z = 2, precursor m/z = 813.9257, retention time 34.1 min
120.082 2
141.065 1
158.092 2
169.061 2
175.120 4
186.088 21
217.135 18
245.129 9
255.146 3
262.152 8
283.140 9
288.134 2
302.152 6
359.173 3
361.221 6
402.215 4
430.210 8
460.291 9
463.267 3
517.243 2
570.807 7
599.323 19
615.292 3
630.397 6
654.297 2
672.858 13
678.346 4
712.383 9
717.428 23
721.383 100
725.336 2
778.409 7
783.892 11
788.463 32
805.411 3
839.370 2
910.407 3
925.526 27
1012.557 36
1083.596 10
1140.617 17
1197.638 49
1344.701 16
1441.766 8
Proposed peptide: ANPFGGASHASGIVVSR (prob. 99%)
Mods: none
Formula: C70H111N23O22
Theoretical neutral mass: 1625.8274 Da
Precursor mass error: +5.8 ppm
Assignments:
mz,ion
175.12,y1
262.15,y2
361.22,y3
460.29,y4
630.40,y6
717.43,y7
788.46,y8
925.53,y9
463.27,y9^2+
1012.56,y10
1083.60,y11
1140.62,y12
570.81,y12^2+
1197.64,y13
599.32,y13^2+
1344.70,y14
672.86,y14^2+
1441.77,y15
721.38,y15^2+
778.41,y16^2+
186.09,b2
283.14,b3
430.21,b4
615.29,b7
245.13,y2-NH3
712.38,y15-H2O^2+
169.06,b2-NH3
158.09,a2
255.15,a3
402.22,a4
805.41,prec-NH3^2+
302.15,int PFG
359.17,int NPF
517.24,int PFGGAS
120.08,imm F

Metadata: The sample is from Dictyostelium discoideum. The study identifies the PripA-TbcrA complex acting as a Rab GAP cascade during macropinosome maturation in Dictyostelium. Proteins bound to PripA-GFP were pulled down with anti-GFP beads, separated by SDS-PAGE, and each lane was cut into three slices for LC-MS/MS. Proteins were digested with trypsin. Acquired on Q Exactive with HCD.